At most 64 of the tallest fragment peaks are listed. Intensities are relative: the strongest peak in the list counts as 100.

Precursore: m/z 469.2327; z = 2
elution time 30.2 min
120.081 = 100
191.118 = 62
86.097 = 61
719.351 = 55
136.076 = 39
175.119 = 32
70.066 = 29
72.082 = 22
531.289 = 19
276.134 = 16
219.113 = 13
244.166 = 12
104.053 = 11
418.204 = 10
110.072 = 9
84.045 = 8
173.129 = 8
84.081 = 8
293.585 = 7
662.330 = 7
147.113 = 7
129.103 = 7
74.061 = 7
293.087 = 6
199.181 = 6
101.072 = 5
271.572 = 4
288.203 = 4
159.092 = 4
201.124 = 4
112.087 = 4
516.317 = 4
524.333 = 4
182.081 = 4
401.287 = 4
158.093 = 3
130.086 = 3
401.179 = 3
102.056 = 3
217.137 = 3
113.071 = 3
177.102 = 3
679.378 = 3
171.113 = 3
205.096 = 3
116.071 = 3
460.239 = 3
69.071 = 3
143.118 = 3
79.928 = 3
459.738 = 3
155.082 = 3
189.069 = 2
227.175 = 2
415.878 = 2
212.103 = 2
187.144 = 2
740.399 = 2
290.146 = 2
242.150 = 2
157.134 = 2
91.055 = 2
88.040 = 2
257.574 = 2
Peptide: AFGMIQDR (confidence 99%)
PTMs: none
Calculated mass: 936.4487 Da
Precursor error: +2.2 ppm
Matched intensity: 63%
Bond coverage: 6 of 7
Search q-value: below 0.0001
Precursor neutral mass: 936.451 Da
Order not fixed by the main ion series: A1-F2
Annotation:
120.081 = 100 (immonium F)
191.118 = 62 (a2)
86.097 = 61 (immonium L/I)
719.351 = 55 (y6)
136.076 = 39 (unknown)
175.119 = 32 (y1)
70.066 = 29 (unknown)
72.082 = 22 (unknown)
531.289 = 19 (y4)
276.134 = 16 (b3)
219.113 = 13 (b2)
244.166 = 12 (unknown)
104.053 = 11 (immonium M)
418.204 = 10 (y3)
110.072 = 9 (unknown)
84.045 = 8 (immonium Q-NH3)
173.129 = 8 (unknown)
84.081 = 8 (unknown)
293.585 = 7 (unknown)
662.330 = 7 (y5)
147.113 = 7 (unknown)
129.103 = 7 (unknown)
74.061 = 7 (unknown)
293.087 = 6 (unknown)
199.181 = 6 (unknown)
101.072 = 5 (immonium Q)
271.572 = 4 (unknown)
288.203 = 4 (unknown)
159.092 = 4 (unknown)
201.124 = 4 (unknown)
112.087 = 4 (immonium R-NH3)
516.317 = 4 (unknown)
524.333 = 4 (unknown)
182.081 = 4 (unknown)
401.287 = 4 (unknown)
158.093 = 3 (y1-NH3)
130.086 = 3 (unknown)
401.179 = 3 (y3-NH3)
102.056 = 3 (unknown)
217.137 = 3 (unknown)
113.071 = 3 (unknown)
177.102 = 3 (FG-CO internal)
679.378 = 3 (unknown)
171.113 = 3 (unknown)
205.096 = 3 (FG internal)
116.071 = 3 (unknown)
460.239 = 3 (unknown)
69.071 = 3 (unknown)
143.118 = 3 (unknown)
79.928 = 3 (unknown)
459.738 = 3 (unknown)
155.082 = 3 (unknown)
189.069 = 2 (GM internal)
227.175 = 2 (unknown)
415.878 = 2 (unknown)
212.103 = 2 (unknown)
187.144 = 2 (unknown)
740.399 = 2 (unknown)
290.146 = 2 (y2)
242.150 = 2 (IQ internal)
157.134 = 2 (unknown)
91.055 = 2 (unknown)
88.040 = 2 (immonium D)
257.574 = 2 (unknown)

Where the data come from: The peptides come from proteins digested with trypsin. Fragmented using HCD.